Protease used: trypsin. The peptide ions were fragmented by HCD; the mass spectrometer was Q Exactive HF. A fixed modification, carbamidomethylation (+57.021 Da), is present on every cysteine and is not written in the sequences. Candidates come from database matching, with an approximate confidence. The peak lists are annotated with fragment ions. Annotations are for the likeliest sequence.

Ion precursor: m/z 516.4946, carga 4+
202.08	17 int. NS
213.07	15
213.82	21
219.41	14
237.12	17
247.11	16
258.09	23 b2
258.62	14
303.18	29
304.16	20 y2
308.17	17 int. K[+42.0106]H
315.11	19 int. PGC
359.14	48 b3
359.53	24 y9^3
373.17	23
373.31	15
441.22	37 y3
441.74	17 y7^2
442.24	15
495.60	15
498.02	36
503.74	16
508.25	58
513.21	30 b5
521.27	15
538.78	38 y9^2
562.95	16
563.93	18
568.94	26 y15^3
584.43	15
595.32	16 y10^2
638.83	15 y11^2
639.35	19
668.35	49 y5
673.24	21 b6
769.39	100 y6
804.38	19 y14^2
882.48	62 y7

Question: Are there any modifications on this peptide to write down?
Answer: Yep: acetylation on K15.

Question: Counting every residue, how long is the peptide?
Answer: 18 residues.

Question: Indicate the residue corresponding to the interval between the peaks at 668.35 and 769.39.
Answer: The residue mass of threonine (T) is 101.05, which matches the gap of 101.04.

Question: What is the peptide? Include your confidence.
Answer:
  CPTPGCNSLGHLTGK[+42.0106]HER | 99%

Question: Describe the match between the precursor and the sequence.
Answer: Calculated m/z 516.4941 implies an error of +1.0 ppm.

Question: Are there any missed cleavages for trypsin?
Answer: None present.